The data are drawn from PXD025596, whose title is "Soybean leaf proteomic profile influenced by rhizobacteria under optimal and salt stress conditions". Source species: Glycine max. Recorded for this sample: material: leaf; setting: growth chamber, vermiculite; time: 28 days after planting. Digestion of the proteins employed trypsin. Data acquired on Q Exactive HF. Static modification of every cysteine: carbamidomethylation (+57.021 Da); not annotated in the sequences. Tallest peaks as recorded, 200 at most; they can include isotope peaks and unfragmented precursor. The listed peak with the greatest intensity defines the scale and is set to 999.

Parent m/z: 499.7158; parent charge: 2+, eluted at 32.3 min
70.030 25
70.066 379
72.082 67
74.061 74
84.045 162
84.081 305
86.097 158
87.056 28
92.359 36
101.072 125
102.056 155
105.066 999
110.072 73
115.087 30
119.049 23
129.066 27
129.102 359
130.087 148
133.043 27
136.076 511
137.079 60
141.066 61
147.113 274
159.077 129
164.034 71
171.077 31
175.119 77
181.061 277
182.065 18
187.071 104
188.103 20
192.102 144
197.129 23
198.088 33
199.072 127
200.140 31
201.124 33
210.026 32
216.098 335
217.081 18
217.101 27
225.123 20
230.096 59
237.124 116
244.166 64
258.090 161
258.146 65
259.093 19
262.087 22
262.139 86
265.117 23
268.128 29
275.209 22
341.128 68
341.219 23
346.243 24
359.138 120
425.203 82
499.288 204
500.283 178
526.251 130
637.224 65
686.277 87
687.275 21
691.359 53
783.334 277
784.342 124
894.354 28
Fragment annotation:
y1 147.11
y2 262.14
y3 425.20
y4 526.25
y5 686.28
y6 783.33
b2 216.10
y1-H2O 129.10
y1-NH3 130.09
b2-H2O 198.09
b2-NH3 199.07
a2 188.10
int(PCT-H2O) 341.13
int(PCT) 359.14
int(PCTYD) 637.22
Imm-P 70.07
Imm-T 74.06
Imm-Q-NH3 84.05
Imm-K-NH3 84.08
Imm-Q 101.07
Imm-C(cam) 133.04
Imm-Y 136.08
Imm-Y iso1 137.08
b2 iso1 217.10
y5 iso1 687.28
y6 iso1 784.34
Candidate: SQPCTYDK (99%)
Formula: C41H63N11O16S; Calculated mass: 997.4175 Da; Error: -0.4 ppm; Cleavages seen: 6 of 7; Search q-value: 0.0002; Observed mass: 997.417 Da; Order taken from the database: S1-Q2